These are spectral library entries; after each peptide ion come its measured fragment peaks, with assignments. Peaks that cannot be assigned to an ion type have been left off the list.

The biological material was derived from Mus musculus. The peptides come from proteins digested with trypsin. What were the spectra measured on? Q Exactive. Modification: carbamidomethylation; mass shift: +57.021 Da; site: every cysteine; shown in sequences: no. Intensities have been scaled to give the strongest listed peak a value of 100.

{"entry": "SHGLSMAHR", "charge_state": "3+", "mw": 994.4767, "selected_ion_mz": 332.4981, "peaks": {"104.053": [50, "Imm-M"],"110.072": [63, "Imm-H"],"112.087": [18, "Imm-R-NH3"],"156.592": [19, "y2++"],"158.092": [14, "y1-NH3+"],"175.119": [100, "y1+"],"192.111": [13, "y3++"],"197.103": [16, "a2+"],"225.098": [50, "b2+"],"282.120": [19, "b3+"],"303.488": [14, "y8+++"],"312.178": [60, "y2+"],"367.206": [10, "a4+"],"383.214": [83, "y3+"],"395.204": [22, "b4+"],"464.224": [21, "b5-H2O+"],"482.238": [26, "b5+"],"514.254": [20, "y4+"],"601.287": [34, "y5+"]}}
Assignment confidence: near certain, 99%

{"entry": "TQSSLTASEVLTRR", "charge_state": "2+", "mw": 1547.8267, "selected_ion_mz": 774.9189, "peaks": {"101.071": [11, "Imm-Q"],"112.087": [18, "Imm-R-NH3"],"129.113": [4, "Imm-R"],"147.076": [12, "int. SS-CO"],"159.076": [7, "int. AS"],"173.128": [11, "int. SL-CO"],"175.071": [4, "int. SS"],"175.119": [93, "y1+"],"201.123": [7, "int. SL"],"202.119": [8, "a2+"],"212.103": [7, "b2-H2O+"],"213.087": [11, "b2-NH3+"],"215.139": [7, "int. LT"],"230.113": [100, "b2+"],"317.145": [23, "b3+"],"386.166": [27, "b4-H2O+"],"404.176": [10, "b4+"],"415.240": [9, "y3-NH3+"],"499.250": [12, "b5-H2O+"],"516.792": [12, "y9++"],"528.322": [9, "y4-NH3+"],"573.336": [10, "y10++"],"616.849": [12, "y11++"],"627.394": [7, "y5-NH3+"],"644.421": [18, "y5+"],"660.368": [31, "y12++"],"715.881": [8, "y13-NH3++"],"724.399": [14, "y13++"],"756.430": [9, "y6-NH3+"],"765.914": [93, "prec-H2O++"],"843.467": [25, "y7-NH3+"],"860.498": [12, "y7+"],"905.428": [7, "b9+"],"914.502": [28, "y8-NH3+"],"931.535": [14, "y8+"],"1015.557": [36, "y9-NH3+"],"1032.586": [24, "y9+"],"1128.633": [11, "y10-NH3+"],"1215.652": [15, "y11-NH3+"],"1232.685": [9, "y11+"],"1302.701": [39, "y12-NH3+"],"1319.730": [18, "y12+"],"1374.720": [25, "b13+"]}}
Assignment confidence: near certain, 99%

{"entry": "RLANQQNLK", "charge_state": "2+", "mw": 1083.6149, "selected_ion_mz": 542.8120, "peaks": {"101.071": [16, "Imm-Q"],"112.087": [12, "Imm-R-NH3"],"129.102": [89, "y1-H2O+"],"130.086": [47, "y1-NH3+"],"147.113": [95, "y1+"],"200.139": [13, "int. NL-CO"],"228.135": [6, "int. NL"],"242.185": [6, "y2-H2O+"],"243.109": [10, "int. NQ"],"260.196": [40, "y2+"],"270.192": [12, "b2+"],"283.656": [7, "b5-NH3++"],"292.168": [27, "b5++"],"341.229": [22, "b3+"],"347.684": [13, "b6-NH3++"],"356.197": [21, "b6++"],"357.212": [12, "y3-NH3+"],"374.238": [18, "y3+"],"404.705": [11, "b7-NH3++"],"413.220": [21, "b7++"],"455.272": [32, "b4+"],"469.760": [14, "b8++"],"485.276": [5, "y4-NH3+"],"534.302": [56, "prec-NH3++"],"555.337": [12, "a5+"],"566.306": [4, "b5-NH3+"],"583.331": [41, "b5+"],"683.394": [17, "a6+"],"694.363": [8, "b6-NH3+"],"711.388": [60, "b6+"],"797.436": [16, "a7+"],"808.406": [15, "b7-NH3+"],"815.433": [5, "y7+"],"825.431": [100, "b7+"],"910.520": [43, "a8+"],"921.494": [6, "b8-NH3+"],"928.517": [3, "y8+"],"938.515": [34, "b8+"]}}
Assignment confidence: near certain, 99%